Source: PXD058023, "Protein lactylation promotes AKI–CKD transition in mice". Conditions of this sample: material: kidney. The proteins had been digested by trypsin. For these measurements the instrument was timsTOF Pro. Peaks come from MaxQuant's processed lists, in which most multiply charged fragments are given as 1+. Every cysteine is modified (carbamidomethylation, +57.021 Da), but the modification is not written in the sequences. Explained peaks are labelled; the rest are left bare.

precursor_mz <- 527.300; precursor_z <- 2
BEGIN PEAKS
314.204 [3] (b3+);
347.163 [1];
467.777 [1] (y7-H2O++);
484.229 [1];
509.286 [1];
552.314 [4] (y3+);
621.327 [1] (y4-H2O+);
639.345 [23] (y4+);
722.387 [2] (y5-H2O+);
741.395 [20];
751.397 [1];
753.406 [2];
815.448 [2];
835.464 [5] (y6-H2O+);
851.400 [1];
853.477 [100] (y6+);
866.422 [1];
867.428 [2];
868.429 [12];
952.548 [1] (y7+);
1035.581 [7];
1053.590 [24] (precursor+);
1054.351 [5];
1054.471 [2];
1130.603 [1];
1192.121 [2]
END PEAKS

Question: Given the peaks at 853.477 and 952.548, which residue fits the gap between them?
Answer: The step is 99.071; valine (V) has residue mass 99.068 and matches it.

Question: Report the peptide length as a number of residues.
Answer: Its length is 8 residues.

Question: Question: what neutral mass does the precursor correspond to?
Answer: Neutral mass: 1052.585 Da; formula: (m/z − 1.00728) × 2.

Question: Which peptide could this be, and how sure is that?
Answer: TVLTSK[hydroxyisobutyryl]YR
Certainty: 90%
Also possible: nothing close